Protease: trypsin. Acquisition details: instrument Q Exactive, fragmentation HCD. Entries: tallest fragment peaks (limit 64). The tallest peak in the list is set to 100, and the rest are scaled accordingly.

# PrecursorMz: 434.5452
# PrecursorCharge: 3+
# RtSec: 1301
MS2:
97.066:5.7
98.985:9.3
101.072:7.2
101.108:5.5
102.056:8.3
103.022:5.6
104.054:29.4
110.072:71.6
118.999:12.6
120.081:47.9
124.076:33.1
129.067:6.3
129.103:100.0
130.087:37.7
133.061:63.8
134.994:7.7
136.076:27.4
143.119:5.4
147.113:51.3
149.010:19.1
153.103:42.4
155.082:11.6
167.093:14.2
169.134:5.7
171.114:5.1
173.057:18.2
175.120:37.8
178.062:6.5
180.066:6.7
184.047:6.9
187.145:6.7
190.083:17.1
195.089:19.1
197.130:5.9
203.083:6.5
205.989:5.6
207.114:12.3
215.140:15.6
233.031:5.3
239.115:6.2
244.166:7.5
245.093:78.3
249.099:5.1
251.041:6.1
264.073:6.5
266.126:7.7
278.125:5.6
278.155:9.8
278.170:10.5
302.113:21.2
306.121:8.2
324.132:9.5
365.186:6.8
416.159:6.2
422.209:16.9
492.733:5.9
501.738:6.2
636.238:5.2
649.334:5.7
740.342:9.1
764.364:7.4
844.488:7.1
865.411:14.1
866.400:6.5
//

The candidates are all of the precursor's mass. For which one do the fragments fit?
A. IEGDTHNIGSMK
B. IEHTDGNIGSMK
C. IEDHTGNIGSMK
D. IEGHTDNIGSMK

D
b and y ions matched to peaks: 6 for A, 5 for B, 5 for C and 8 for D.

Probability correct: 0.99
Interpreted peaks: 101.108 immonium K, 102.056 immonium E, 104.054 immonium M, 110.072 immonium H, 129.103 y1-H2O, 130.087 y1-NH3, 147.113 y1, 215.140 a2, 278.155 y2, 306.121 internal EGH-H2O, 324.132 internal EGH, 365.186 y3, 422.209 y4, 492.733 y9-H2O(2+), 501.738 y9(2+), 649.334 y6, 764.364 y7, 865.411 y8